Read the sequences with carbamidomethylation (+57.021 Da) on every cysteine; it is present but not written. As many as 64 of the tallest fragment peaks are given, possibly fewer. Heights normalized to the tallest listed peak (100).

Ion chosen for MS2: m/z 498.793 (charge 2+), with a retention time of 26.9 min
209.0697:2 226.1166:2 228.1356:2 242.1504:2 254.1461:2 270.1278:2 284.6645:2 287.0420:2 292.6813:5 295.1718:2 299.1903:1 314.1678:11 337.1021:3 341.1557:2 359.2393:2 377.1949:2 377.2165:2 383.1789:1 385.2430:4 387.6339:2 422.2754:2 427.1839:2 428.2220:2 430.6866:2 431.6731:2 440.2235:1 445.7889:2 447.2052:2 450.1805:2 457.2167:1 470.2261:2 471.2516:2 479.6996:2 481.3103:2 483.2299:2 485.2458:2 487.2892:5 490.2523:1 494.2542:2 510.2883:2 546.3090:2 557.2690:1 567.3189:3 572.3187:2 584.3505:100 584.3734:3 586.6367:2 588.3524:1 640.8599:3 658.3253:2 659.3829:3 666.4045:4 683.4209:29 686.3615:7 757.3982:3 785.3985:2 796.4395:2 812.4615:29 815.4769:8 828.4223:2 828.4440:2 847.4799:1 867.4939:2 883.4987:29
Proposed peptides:
1. IAEVPQAIR (confidence 0.99)
PTMs: none | Calculated monoisotopic mass: 995.5764 Da | Bonds covered: 6 of 8
Fragment annotation:
209.0697 2 n/a
226.1166 2 internal PQ
228.1356 2 n/a
242.1504 2 n/a
254.1461 2 n/a
270.1278 2 n/a
284.6645 2 n/a
287.0420 2 n/a
292.6813 5 y5++
295.1718 2 n/a
299.1903 1 n/a
314.1678 11 b3
337.1021 3 n/a
341.1557 2 n/a
359.2393 2 y3
377.1949 2 n/a
377.2165 2 n/a
383.1789 1 n/a
385.2430 4 n/a
387.6339 2 n/a
422.2754 2 n/a
427.1839 2 n/a
428.2220 2 n/a
430.6866 2 n/a
431.6731 2 n/a
440.2235 1 n/a
445.7889 2 n/a
447.2052 2 n/a
450.1805 2 n/a
457.2167 1 n/a
470.2261 2 n/a
471.2516 2 n/a
479.6996 2 n/a
481.3103 2 n/a
483.2299 2 n/a
485.2458 2 n/a
487.2892 5 y4
490.2523 1 n/a
494.2542 2 n/a
510.2883 2 b5
546.3090 2 n/a
557.2690 1 n/a
567.3189 3 y5-NH3
572.3187 2 n/a
584.3505 100 y5
584.3734 3 n/a
586.6367 2 n/a
588.3524 1 n/a
640.8599 3 n/a
658.3253 2 n/a
659.3829 3 n/a
666.4045 4 y6-NH3
683.4209 29 y6
686.3615 7 n/a
757.3982 3 n/a
785.3985 2 n/a
796.4395 2 n/a
812.4615 29 y7
815.4769 8 n/a
828.4223 2 n/a
828.4440 2 n/a
847.4799 1 n/a
867.4939 2 n/a
883.4987 29 y8

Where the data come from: The sample derives from Caulobacter vibrioides NA1000. Digested with trypsin. Mass spectrometer: timsTOF Pro.